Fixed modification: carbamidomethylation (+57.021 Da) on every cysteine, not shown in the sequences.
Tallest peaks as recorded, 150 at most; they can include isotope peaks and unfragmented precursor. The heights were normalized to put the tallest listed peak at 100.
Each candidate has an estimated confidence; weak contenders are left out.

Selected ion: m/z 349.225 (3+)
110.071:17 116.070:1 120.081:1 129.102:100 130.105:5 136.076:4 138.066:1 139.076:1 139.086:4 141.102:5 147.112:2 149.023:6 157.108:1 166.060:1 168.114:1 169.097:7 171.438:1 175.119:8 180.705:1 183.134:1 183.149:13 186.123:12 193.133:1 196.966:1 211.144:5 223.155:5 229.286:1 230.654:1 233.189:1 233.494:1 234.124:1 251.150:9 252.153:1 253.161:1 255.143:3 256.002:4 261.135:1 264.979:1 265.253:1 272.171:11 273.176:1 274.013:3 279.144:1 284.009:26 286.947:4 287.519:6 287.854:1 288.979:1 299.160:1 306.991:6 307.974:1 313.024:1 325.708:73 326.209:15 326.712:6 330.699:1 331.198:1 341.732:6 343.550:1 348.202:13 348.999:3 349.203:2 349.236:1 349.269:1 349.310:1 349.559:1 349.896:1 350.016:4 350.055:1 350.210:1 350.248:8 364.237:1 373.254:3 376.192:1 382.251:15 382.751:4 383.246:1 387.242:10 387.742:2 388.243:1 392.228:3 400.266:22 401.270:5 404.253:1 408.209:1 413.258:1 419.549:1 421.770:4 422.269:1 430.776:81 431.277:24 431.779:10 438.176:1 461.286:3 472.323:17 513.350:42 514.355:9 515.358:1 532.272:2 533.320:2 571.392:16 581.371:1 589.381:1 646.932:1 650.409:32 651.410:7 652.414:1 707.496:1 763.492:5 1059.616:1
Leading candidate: GKPLHIKPR
Match probability: 99%
PTMs: none
Molecular formula: C48H84N16O10
Monoisotopic mass: 1044.6556 Da
Matched intensity: 62%
Bonds covered: 7 of 8
Protein match: Zinc finger CCCH domain-containing protein 3 (ZC3H3, Q8IXZ2)
Protein positions: 939-947
Measured neutral mass: 1044.653 Da
Residues the ladder does not order: G1-K2
Fragment matches: [(110.07, "imm H"), (157.11, "y1-H2O"), (168.11, "b2-H2O"), (169.10, "b2-NH3"), (175.12, "y1"), (183.15, "int PL-CO"), (186.12, "b2"), (211.14, "int PL"), (223.16, "int LH-CO"), (251.15, "int LH"), (252.15, "int LH isotope"), (255.14, "y2-NH3"), (272.17, "y2"), (273.18, "y2 isotope"), (287.52, "y7 3+"), (287.85, "y7 3+ isotope"), (325.71, "y5 2+"), (326.21, "y5 2+ isotope"), (326.71, "y5 2+ 2nd isotope"), (343.55, "precursor-NH3 3+"), (348.20, "int PLH"), (349.20, "int PLH isotope"), (382.25, "y6 2+"), (382.75, "y6 2+ isotope"), (400.27, "y3"), (401.27, "y3 isotope"), (430.78, "y7 2+"), (431.28, "y7 2+ isotope"), (431.78, "y7 2+ 2nd isotope"), (461.29, "int PLHI"), (513.35, "y4"), (514.36, "y4 isotope"), (515.36, "y4 2nd isotope"), (533.32, "b5"), (589.38, "int PLHIK"), (650.41, "y5"), (651.41, "y5 isotope"), (652.41, "y5 2nd isotope"), (763.49, "y6")]

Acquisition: The sample material stems from Homo sapiens. The fragmentation method was HCD.